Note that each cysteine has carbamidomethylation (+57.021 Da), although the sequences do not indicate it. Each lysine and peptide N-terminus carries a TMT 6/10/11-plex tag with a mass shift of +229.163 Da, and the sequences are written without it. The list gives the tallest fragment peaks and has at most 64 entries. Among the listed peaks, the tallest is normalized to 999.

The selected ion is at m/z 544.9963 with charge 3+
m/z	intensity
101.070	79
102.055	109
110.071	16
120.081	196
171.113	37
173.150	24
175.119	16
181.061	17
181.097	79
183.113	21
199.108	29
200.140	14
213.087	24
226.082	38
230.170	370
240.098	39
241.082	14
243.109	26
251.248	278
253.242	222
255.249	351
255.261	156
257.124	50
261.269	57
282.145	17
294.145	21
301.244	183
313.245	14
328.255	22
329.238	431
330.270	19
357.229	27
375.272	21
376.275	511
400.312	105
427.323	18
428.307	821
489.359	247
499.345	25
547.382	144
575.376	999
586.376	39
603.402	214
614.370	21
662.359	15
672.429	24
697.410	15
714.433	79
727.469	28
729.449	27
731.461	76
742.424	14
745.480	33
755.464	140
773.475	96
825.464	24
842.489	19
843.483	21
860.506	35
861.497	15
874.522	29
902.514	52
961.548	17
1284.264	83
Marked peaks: 376.275 y1 | 489.359 y2 | 603.402 y3 | 731.461 y4 | 860.506 y5 | 961.548 y6 | 329.238 b1 | 428.307 b2 | 575.376 b3 | 672.429 b4 | 773.475 b5 | 902.514 b6 | 586.376 y3-NH3 | 714.433 y4-NH3 | 842.489 y5-H2O | 843.483 y5-NH3 | 755.464 b5-H2O | 301.244 a1 | 400.312 a2 | 547.382 a3 | 745.480 a5 | 874.522 a6 | 171.113 internal PT-CO | 181.097 internal PT-H2O | 199.108 internal PT | 243.109 internal QN | 101.070 Imm-Q | 102.055 Imm-E | 120.081 Imm-F | 230.170 cleaved tag
Possible sequences:
  VVFPTEQNLK (confidence 0.99)
PTMs: only the fixed ones
Chemical formula: C70[13C]8H127N15[15N]2O20
Calculated monoisotopic mass: 1631.9652 Da
Intensity explained: 75%
Bonds covered: 9 of 9
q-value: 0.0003
Organism: Cyprinodon variegatus
Precursor neutral mass: 1631.967 Da
Residues whose order the peaks leave open: none

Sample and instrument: Source species: Cyprinodon variegatus. Recorded for this sample: run type: fraction series; material: liver; sex: male; TMT mix: 5 ethinyl estradiol 100 ng/L pools and 5 solvent control (DMSO) pools; time: 7 days exposure. The enzyme used for digestion was trypsin. The mass spectrometer used for acquisition was LTQ Orbitrap Elite.